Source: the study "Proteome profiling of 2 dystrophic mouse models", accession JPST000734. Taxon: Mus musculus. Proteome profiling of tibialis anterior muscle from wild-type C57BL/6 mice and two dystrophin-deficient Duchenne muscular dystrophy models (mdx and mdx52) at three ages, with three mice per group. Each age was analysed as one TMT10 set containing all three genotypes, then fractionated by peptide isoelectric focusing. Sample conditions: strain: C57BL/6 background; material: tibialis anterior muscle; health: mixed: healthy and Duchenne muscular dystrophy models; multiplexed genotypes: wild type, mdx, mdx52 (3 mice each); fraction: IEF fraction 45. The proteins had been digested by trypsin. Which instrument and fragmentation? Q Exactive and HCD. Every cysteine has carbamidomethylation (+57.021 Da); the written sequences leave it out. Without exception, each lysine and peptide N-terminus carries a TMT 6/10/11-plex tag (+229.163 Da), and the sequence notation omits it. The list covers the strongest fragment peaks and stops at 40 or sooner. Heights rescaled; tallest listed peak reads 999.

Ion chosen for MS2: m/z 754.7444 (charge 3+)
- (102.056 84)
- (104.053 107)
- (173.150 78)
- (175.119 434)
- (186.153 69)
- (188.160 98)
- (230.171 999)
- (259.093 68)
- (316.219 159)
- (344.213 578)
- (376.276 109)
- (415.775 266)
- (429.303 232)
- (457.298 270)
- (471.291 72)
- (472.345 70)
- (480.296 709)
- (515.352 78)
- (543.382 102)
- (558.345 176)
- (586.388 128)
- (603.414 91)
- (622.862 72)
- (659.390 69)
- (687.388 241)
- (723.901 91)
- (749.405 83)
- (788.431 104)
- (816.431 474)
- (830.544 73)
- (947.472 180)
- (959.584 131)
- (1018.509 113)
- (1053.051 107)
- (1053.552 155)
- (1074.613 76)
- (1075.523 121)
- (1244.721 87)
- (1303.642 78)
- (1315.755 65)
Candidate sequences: no confident match